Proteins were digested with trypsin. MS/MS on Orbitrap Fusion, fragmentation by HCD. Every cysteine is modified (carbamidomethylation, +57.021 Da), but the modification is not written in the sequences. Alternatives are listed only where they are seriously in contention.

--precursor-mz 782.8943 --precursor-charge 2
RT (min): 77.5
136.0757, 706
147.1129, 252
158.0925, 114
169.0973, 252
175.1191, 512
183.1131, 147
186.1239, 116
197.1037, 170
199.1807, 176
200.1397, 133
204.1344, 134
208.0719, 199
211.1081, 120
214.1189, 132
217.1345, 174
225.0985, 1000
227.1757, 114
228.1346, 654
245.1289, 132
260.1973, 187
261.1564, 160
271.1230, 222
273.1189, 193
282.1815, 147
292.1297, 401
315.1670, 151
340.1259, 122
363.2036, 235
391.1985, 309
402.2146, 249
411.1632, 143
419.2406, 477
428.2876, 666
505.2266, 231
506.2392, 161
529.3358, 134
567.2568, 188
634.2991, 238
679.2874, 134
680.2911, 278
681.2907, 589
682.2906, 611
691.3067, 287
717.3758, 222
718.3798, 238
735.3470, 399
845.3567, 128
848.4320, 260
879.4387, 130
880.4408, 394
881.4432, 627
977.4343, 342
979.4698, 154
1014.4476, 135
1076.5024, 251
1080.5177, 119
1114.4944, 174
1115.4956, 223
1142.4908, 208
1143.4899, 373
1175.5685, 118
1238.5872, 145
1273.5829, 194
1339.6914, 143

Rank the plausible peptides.
LNVGTTMITGANMGGK
Confidence: 0.99

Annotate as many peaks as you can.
{"147.1129": "y1", "186.1239": "y2-H2O", "200.1397": "a2", "204.1344": "y2", "211.1081": "b2-NH3", "228.1346": "b2", "261.1564": "y3", "506.2392": "y5", "634.2991": "y7", "735.3470": "y8", "848.4320": "y9", "979.4698": "y10", "1080.5177": "y11", "1238.5872": "y13"}